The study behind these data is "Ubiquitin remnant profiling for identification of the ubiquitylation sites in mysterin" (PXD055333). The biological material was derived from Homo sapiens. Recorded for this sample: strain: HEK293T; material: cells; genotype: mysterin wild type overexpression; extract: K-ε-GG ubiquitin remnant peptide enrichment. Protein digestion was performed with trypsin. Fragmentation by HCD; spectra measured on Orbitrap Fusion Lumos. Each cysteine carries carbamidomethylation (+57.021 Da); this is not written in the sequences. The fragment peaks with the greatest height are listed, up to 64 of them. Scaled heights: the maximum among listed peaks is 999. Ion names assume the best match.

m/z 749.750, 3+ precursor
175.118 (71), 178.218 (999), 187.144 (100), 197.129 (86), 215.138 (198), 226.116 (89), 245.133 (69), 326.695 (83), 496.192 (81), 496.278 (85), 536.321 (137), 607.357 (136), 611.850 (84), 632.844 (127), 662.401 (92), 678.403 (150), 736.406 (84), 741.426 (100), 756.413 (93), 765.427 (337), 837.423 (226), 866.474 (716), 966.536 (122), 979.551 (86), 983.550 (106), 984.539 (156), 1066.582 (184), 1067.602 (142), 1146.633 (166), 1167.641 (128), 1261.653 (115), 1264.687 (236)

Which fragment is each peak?
175.118,y1 +R
536.321,y4 +FTL
607.357,y5 +A
678.403,y6 +A
765.427,y7 +S
866.474,y8 +T
979.551,y9 +I
1066.582,y10 +S
1167.641,y11 +T
1264.687,y12 +P
632.844,y12^2
756.413,b6
983.550,b8 +NL
966.536,b8-NH3
215.138,a2

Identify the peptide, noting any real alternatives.
EITK(gg)GLNLPTSITSAAFTLR 99%